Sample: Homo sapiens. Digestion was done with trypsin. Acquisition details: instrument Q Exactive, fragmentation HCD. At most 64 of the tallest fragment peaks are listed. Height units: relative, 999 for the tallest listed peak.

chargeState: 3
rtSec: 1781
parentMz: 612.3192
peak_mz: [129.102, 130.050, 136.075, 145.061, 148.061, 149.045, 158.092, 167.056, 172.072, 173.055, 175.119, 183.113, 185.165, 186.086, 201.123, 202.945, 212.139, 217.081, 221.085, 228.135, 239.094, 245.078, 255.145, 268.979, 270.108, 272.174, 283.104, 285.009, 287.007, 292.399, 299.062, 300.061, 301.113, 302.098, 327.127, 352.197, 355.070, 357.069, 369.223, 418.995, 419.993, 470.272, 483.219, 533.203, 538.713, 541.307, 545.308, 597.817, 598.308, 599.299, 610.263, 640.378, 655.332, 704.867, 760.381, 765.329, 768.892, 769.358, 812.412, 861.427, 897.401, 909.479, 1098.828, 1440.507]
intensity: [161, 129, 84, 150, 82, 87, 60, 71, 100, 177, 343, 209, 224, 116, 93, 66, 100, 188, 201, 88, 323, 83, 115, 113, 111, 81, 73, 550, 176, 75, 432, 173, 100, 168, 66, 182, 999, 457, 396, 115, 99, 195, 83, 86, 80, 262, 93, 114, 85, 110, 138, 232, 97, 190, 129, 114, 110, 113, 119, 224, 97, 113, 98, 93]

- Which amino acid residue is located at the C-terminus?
  Arginine (R)

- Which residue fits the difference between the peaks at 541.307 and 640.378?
  Spacing 99.071 -> valine (V), residue mass 99.068.

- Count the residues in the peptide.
  Residues: 17.

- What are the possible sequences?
  IGQQVDREPGDVATPPR
Conf.: very strong, 99%

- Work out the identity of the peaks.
  369.223: y3
175.119: y1
541.307: y5
640.378: y6
861.427: y16^2+
470.272: y4
704.867: y13^2+
352.197: y3-NH3
760.381: y14-NH3^2+
812.412: y8
255.145: y2-NH3
597.817: y11^2+
909.479: y9
270.108: int(PGD)
768.892: y14^2+
655.332: y12^2+
272.174: y2
158.092: y1-NH3

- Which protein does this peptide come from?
  Origin recognition complex subunit 6 (ORC6, Q9Y5N6), residues 182 to 198.

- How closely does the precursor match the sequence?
  Expected m/z 612.3184; deviation +1.3 ppm.

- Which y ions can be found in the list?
  y1, y2, y3, y4, y5, y6, y8, y9, y11, y12, y13, y14 and y16.

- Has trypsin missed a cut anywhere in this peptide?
  1 altogether: after R7.